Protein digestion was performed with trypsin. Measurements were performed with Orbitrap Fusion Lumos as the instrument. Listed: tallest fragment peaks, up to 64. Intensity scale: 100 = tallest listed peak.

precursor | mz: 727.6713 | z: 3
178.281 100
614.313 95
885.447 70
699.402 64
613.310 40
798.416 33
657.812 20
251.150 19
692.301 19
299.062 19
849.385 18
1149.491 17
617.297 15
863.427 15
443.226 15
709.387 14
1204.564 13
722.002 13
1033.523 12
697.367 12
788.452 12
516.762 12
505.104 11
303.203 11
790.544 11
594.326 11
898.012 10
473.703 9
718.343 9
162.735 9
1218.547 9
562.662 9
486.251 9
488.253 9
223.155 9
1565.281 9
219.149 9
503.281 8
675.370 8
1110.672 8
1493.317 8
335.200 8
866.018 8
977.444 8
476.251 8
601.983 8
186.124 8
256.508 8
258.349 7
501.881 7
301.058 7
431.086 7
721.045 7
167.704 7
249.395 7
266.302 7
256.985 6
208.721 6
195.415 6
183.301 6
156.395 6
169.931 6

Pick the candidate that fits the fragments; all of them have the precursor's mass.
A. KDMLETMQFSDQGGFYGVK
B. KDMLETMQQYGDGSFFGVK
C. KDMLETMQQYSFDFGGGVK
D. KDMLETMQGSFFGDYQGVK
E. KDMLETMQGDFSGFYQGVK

E, peptide KDMLETMQGDFSGFYQGVK. The counts of b and y ions that match are 7 for A, 7 for B, 7 for C, 8 for D and 14 for E.

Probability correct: 99%
Peak assignments: 303.203 -> y3, 443.226 -> y8++, 488.253 -> b4, 516.762 -> y9++, 594.326 -> y5, 617.297 -> b5, 657.812 -> y12-H2O++, 692.301 -> b12++, 718.343 -> b6, 722.002 -> parent-NH3+++, 798.416 -> y7, 849.385 -> b7, 885.447 -> y8, 977.444 -> b8, 1149.491 -> b10, 1204.564 -> y11